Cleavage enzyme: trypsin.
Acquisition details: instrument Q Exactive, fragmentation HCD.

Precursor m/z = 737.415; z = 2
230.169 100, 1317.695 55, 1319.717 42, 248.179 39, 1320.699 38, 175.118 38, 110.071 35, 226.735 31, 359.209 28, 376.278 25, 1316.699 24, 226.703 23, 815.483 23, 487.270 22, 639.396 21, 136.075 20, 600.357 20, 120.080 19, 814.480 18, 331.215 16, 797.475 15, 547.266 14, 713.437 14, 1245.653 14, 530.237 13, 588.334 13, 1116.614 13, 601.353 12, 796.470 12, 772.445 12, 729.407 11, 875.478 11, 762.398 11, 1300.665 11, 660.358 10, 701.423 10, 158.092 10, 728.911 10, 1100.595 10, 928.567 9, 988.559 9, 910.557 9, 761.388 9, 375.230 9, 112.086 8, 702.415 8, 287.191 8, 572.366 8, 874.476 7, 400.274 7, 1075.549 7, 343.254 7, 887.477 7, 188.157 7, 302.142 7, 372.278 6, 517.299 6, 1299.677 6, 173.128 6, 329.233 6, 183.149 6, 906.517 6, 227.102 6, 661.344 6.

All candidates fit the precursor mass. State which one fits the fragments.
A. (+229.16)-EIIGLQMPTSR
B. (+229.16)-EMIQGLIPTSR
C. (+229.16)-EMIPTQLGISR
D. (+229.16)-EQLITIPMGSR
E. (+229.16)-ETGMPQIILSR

D - (+229.16)-EQLITIPMGSR. Matching the b and y ions to the spectrum gives 3 for A, 3 for B, 4 for C, 10 for D and 5 for E.

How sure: 0.99
Assigned peaks: 175.118 y(1); 547.266 y(5); 660.358 y(6); 761.388 y(7); 874.476 y(8); 359.209 b(1); 487.270 b(2); 600.357 b(3); 713.437 b(4); 814.480 b(5); 158.092 y(1)-NH3; 302.142 y(3)-NH3; 530.237 y(5)-NH3; 796.470 b(5)-H2O; 910.557 b(6)-NH3; 331.215 a(1); 572.366 a(3); 728.911 prec-NH3++; 112.086 immonium R-NH3; 230.169 cleaved tag; 601.353 b(3) iso1; 729.407 prec-NH3++ iso1